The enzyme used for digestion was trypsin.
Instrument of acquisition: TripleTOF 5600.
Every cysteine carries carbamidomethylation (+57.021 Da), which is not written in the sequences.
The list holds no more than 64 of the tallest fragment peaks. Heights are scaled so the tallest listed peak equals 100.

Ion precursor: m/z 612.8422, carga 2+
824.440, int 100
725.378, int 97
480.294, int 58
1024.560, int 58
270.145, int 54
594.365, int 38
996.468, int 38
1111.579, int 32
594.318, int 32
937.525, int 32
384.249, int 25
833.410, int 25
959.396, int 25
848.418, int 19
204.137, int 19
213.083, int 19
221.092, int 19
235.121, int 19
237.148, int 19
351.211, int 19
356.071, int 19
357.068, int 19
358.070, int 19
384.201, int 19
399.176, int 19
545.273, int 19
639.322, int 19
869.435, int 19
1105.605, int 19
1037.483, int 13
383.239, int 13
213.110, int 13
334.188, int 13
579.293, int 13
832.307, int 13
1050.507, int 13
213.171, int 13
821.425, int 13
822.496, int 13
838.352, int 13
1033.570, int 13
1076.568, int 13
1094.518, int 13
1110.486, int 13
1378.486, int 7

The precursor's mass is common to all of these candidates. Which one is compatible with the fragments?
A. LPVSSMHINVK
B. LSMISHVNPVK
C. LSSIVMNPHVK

Candidate C. Looking at matched b and y ions, we get 1 for A, 2 for B and 7 for C.

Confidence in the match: almost certain
Identified fragments: y3 = 383.239; y4 = 480.294; y6 = 725.378; y7 = 824.440; y8 = 937.525; y9 = 1024.560; y10 = 1111.579; b3-H2O = 270.145; internal-PHV = 334.188